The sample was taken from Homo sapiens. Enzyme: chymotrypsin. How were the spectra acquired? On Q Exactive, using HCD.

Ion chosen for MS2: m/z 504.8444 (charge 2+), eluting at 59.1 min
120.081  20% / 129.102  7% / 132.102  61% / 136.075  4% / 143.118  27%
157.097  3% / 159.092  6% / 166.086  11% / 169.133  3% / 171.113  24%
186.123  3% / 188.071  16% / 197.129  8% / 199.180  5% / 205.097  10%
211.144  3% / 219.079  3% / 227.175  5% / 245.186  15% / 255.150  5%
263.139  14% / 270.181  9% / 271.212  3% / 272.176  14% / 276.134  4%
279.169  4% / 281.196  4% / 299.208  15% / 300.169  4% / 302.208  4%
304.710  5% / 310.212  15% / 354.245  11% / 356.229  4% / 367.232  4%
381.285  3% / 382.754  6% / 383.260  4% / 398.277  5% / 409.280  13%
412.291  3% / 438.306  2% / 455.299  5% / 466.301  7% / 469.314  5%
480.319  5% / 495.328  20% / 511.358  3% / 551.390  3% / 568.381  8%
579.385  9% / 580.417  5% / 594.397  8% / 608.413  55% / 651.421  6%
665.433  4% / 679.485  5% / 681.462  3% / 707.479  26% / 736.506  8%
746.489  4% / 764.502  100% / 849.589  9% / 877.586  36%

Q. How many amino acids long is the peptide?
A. It has 10 residues.

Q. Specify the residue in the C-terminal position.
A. Leucine or isoleucine, i.e. L/I.

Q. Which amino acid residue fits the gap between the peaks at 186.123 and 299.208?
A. The gap equals 113.085 and corresponds to leucine or isoleucine (L/I), which has a residue mass of 113.084.

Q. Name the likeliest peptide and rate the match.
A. KGIPVLVGLL (99%)

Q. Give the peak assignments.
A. VG-CO internal = 129.102, y1 = 132.102, GI-CO internal = 143.118, VG internal = 157.097, PV-CO internal = 169.133, GI internal = 171.113, b2 = 186.123, PV internal = 197.129, IP internal = 211.144, y2-H2O = 227.175, y2 = 245.186, LVG internal = 270.181, a3 = 271.212, b3-H2O = 281.196, b3 = 299.208, y3 = 302.208, b6++ = 304.710, IPV internal = 310.212, b7++ = 354.245, GIPV internal = 367.232, b8++ = 382.754, PVLV internal = 409.280, PVLVG internal = 466.301, b5 = 495.328, PVLVGL internal = 579.385, a6 = 580.417, b6 = 608.413, a7 = 679.485, b7 = 707.479, a8 = 736.506, b8-H2O = 746.489, b8 = 764.502, a9 = 849.589, b9 = 877.586